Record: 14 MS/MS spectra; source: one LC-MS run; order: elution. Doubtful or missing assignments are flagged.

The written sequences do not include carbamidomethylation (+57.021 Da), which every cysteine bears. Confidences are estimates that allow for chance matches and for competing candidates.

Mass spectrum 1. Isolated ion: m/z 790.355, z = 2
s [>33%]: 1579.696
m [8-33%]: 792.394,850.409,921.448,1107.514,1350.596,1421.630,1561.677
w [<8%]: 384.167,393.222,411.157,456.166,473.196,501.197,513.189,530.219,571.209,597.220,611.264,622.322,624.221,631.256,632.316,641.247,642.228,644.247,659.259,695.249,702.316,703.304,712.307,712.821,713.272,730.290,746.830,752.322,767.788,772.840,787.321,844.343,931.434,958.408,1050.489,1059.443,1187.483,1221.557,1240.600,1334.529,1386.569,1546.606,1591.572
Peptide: SAAENGEAGGNTQFAR [99%]
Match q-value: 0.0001
Organism: Periconia digitata
Residues whose order the peaks leave open: A15-R16
Peak assignments: 393.22 = y3 | 456.17 = b5-NH3 | 473.20 = b5 | 513.19 = b6-NH3 | 530.22 = b6 | 622.32 = y5 | 641.25 = b7-H2O | 642.23 = b7-NH3 | 659.26 = b7 | 702.32 = y14-H2O++ | 713.27 = b8-NH3 | 730.29 = b8 | 746.83 = y15++ | 787.32 = b9 | 844.34 = b10 | 850.41 = y8 | 921.45 = y9 | 1050.49 = y10 | 1059.44 = b12 | 1107.51 = y11 | 1187.48 = b13 | 1221.56 = y12 | 1334.53 = b14 | 1350.60 = y13 | 1421.63 = y14 | 1579.70 = parent

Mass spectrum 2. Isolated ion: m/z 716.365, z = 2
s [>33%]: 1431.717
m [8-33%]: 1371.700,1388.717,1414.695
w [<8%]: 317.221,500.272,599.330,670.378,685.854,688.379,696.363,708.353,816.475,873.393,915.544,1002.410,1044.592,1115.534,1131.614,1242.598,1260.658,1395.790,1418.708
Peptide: (+43.01)-QESEVKEELVAK [40%]; else something unlisted [60%]
Peak assignments: 317.22 = y3 | 670.38 = y6-H2O | 688.38 = y6 | 816.48 = y7 | 873.39 = b7 | 915.54 = y8 | 1002.41 = b8 | 1044.59 = y9 | 1115.53 = b9 | 1131.61 = y10 | 1260.66 = y11 | 1431.72 = parent

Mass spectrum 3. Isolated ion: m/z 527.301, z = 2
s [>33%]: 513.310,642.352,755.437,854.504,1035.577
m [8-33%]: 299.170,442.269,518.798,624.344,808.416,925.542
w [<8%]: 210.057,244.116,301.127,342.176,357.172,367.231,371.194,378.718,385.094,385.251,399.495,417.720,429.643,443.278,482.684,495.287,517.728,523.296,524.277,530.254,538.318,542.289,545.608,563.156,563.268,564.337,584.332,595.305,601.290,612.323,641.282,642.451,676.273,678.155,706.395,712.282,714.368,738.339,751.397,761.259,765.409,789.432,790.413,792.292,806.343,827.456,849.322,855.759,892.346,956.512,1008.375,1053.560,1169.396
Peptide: QAVIEAGIPR [99%]
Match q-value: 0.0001
Organism: Periconia digitata
Residues whose order the peaks leave open: I8-R10
Peak assignments: 299.17 = b3 | 385.25 = y3 | 442.27 = y4 | 513.31 = y5 | 518.80 = parent-NH3++ | 524.28 = b5-NH3 | 584.33 = a6 | 595.31 = b6-NH3 | 612.32 = b6 | 624.34 = y6-H2O | 642.35 = y6 | 755.44 = y7 | 765.41 = b8-NH3 | 854.50 = y8 | 925.54 = y9

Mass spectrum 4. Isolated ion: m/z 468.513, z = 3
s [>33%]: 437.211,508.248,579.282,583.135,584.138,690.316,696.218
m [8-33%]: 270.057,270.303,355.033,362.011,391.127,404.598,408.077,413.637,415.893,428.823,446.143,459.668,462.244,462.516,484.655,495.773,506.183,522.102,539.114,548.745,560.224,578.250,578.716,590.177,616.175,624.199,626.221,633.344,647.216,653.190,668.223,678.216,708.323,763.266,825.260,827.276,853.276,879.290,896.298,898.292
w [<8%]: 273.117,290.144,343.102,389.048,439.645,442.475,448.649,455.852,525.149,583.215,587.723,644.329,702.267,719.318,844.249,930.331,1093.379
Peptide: TQNADIEAAFDR, carrying an iron(III) ion in place of three protons (+52.911 Da) at an undetermined site [90%]
Organism: Periconia digitata
Peak assignments: 273.12 = y2-NH3 | 290.14 = y2 | 437.21 = y3 | 462.52 = parent-H2O+++ | 508.25 = y4 | 578.72 = y10-H2O++ | 579.28 = y5 | 583.14 = b5 | 587.72 = y10++ | 668.22 = a6 | 678.22 = b6-H2O | 690.32 = y6-H2O | 696.22 = b6 | 702.27 = parent++ | 708.32 = y6 | 825.26 = b7 | 896.30 = b8

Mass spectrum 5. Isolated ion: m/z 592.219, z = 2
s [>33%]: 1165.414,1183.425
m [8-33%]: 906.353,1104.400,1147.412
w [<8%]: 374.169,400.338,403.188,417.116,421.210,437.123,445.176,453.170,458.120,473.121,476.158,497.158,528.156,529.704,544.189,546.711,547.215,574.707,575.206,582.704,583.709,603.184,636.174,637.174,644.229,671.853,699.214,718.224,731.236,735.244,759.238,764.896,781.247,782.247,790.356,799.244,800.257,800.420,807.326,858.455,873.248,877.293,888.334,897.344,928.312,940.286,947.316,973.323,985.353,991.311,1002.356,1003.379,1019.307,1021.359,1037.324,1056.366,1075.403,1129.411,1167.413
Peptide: YDGIVECFK with an iron(III) ion in place of three protons (+52.911 Da); the site is not settled [40%]; else something unlisted [60%]
Peak assignments: 453.17 = y7++ | 583.71 = parent-NH3++ | 636.17 = y4 | 735.24 = y5 | 1002.36 = y8-H2O | 1019.31 = b8-H2O | 1037.32 = b8 | 1183.43 = parent

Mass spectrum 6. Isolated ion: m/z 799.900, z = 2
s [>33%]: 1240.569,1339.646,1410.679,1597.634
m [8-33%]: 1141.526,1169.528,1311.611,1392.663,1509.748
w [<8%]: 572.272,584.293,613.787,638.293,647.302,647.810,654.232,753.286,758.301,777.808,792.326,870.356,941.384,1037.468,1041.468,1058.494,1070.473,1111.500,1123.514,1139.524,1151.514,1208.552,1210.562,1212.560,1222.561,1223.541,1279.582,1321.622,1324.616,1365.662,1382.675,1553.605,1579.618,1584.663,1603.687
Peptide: VSISISHSDDQAVAVA [80%]; else something unlisted [20%]
Peak assignments: 1041.47 = b10 | 1151.51 = b11-H2O | 1169.53 = b11 | 1212.56 = y12 | 1222.56 = b12-H2O | 1223.54 = b12-NH3 | 1240.57 = b12 | 1321.62 = b13-H2O | 1339.65 = b13 | 1382.68 = a14 | 1392.66 = b14-H2O | 1410.68 = b14 | 1509.75 = b15

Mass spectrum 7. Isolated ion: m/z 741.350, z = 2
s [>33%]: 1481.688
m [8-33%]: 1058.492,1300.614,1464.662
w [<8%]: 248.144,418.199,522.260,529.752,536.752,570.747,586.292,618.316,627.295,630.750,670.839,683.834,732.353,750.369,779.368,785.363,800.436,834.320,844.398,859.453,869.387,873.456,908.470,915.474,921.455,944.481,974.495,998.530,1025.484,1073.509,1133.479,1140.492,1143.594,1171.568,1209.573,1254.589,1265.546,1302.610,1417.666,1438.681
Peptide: DILDGVHNGHIEY [99%]
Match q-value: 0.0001
Organism: Periconia digitata
Residues whose order the peaks leave open: G5-V6, N8-G9
Peak assignments: 529.75 = b10++ | 570.75 = y10++ | 586.29 = b11++ | 627.30 = y11++ | 683.83 = y12++ | 732.35 = parent-H2O++ | 750.37 = b7 | 869.39 = y7 | 921.46 = b9 | 1025.48 = y9 | 1058.49 = b10 | 1140.49 = y10 | 1171.57 = b11 | 1300.61 = b12 | 1481.69 = parent

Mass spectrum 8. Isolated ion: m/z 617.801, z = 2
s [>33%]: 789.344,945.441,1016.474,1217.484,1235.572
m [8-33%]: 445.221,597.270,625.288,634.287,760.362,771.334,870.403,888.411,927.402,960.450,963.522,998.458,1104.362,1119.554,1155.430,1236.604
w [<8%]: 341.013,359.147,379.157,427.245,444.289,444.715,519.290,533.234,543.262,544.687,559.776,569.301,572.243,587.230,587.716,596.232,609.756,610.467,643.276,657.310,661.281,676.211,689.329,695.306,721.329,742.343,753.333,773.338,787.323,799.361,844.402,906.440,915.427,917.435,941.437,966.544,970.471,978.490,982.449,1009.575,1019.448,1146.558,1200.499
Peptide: QQVGFDGGVGAIS [75%]; else something unlisted [25%]
Peak assignments: 543.26 = b5-NH3 | 657.31 = b6-H2O | 771.33 = b8-H2O | 789.34 = b8 | 870.40 = b9-H2O | 888.41 = b9 | 945.44 = b10 | 978.49 = y11 | 998.46 = b11-H2O | 1016.47 = b11

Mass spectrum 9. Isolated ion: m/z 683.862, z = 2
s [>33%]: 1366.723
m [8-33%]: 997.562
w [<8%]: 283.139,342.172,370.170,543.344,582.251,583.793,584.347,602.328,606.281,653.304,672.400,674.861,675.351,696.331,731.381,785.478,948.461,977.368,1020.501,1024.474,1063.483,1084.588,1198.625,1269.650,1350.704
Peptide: PANSPDIEVLVGR [90%]
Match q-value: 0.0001
Organism: Periconia digitata
Residues whose order the peaks leave open: P5-D6, E8-R13
Peak assignments: 283.14 = b3 | 370.17 = b4 | 582.25 = b6 | 672.40 = y6 | 674.86 = parent-H2O++ | 675.35 = parent-NH3++ | 785.48 = y7 | 997.56 = y9 | 1084.59 = y10 | 1198.63 = y11 | 1269.65 = y12 | 1366.72 = parent

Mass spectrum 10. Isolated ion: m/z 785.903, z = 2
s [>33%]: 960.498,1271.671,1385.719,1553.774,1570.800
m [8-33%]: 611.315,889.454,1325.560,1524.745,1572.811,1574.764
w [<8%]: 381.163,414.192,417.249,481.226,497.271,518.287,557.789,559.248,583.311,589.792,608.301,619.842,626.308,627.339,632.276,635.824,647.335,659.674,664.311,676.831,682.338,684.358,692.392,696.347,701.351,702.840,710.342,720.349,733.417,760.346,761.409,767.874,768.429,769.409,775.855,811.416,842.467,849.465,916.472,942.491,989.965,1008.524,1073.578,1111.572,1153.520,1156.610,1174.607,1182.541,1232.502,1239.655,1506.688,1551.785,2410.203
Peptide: GQNPTLAEITELER [99%]
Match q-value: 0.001
Organism: Periconia digitata
Residues whose order the peaks leave open: G1-Q2, P4-T5, E8-I9, T10-E11, L12-R14
Peak assignments: 417.25 = y3 | 611.32 = b6 | 627.34 = y11-H2O++ | 647.34 = y5 | 684.36 = y12-H2O++ | 889.45 = y7 | 942.49 = y8-H2O | 960.50 = y8 | 1073.58 = y9 | 1156.61 = y10-H2O | 1271.67 = y11 | 1385.72 = y12 | 1570.80 = parent

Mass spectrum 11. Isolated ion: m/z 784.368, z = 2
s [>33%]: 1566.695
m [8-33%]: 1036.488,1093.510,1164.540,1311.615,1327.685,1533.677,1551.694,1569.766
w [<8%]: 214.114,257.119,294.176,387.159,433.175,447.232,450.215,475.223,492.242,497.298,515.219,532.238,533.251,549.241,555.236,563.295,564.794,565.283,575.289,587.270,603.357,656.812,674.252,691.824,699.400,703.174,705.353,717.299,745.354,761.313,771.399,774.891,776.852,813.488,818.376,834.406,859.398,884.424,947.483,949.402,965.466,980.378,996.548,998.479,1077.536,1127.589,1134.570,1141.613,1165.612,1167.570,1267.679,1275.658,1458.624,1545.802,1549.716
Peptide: ANAFAGAMGDVLSDTK [99%]
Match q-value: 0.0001
Organism: Periconia digitata
Residues whose order the peaks leave open: A1-N2, G9-V11, S13-K16
Peak assignments: 257.12 = b3 | 387.16 = b4-NH3 | 447.23 = a5 | 450.22 = y4 | 475.22 = b5 | 515.22 = b6-NH3 | 532.24 = b6 | 563.30 = y5 | 691.82 = y14++ | 717.30 = b8-NH3 | 834.41 = y8 | 965.47 = y9 | 1036.49 = y10 | 1093.51 = y11 | 1164.54 = y12 | 1311.62 = y13

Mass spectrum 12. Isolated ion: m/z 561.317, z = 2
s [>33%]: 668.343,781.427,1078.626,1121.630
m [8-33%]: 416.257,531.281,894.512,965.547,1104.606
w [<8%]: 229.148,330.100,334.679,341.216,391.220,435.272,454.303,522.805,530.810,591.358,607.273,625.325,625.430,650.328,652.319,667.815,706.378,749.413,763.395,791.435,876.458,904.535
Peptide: (+43.01)-LALIHDGLAR [85%]; else something unlisted [15%]
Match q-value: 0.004
Organism: Periconia digitata
Residues whose order the peaks leave open: L8-R10
Peak assignments: 334.68 = y6++ | 341.22 = b3 | 391.22 = y7++ | 416.26 = y4 | 435.27 = internal-ALIH | 454.30 = b4 | 531.28 = y5 | 591.36 = b5 | 650.33 = y6-H2O | 668.34 = y6 | 706.38 = b6 | 763.40 = b7 | 781.43 = y7 | 894.51 = y8 | 965.55 = y9 | 1121.63 = parent

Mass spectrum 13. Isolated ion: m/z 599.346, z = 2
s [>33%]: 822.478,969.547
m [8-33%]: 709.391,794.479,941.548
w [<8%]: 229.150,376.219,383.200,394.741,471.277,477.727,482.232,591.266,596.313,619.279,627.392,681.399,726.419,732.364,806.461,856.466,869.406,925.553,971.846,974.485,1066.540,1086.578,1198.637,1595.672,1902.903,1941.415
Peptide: LNDRPIIFPL [80%]; else something unlisted [20%]
Peak assignments: 229.15 = y2 | 376.22 = y3 | 482.23 = b4-NH3 | 596.31 = b5 | 681.40 = a6 | 709.39 = b6 | 794.48 = a7 | 822.48 = b7 | 941.55 = a8 | 969.55 = b8

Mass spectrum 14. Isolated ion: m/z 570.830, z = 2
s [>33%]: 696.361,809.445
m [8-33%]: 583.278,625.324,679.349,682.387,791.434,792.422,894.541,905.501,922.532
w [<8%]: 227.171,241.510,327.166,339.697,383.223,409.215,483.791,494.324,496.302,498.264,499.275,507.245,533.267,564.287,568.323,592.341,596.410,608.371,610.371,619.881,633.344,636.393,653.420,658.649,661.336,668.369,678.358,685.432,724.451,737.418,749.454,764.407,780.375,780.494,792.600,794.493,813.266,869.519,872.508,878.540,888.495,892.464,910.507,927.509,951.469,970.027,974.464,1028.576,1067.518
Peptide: QLANPTALLLS [45%]; else something unlisted [55%]
Peak assignments: 409.22 = b4-H2O | 625.32 = b6 | 668.37 = a7 | 678.36 = b7-H2O | 679.35 = b7-NH3 | 696.36 = b7 | 791.43 = b8-H2O | 792.42 = b8-NH3 | 809.45 = b8 | 894.54 = a9 | 905.50 = b9-NH3 | 922.53 = b9

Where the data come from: The sample was obtained from Periconia digitata. Protease used: trypsin. The mass spectrometer was timsTOF Pro.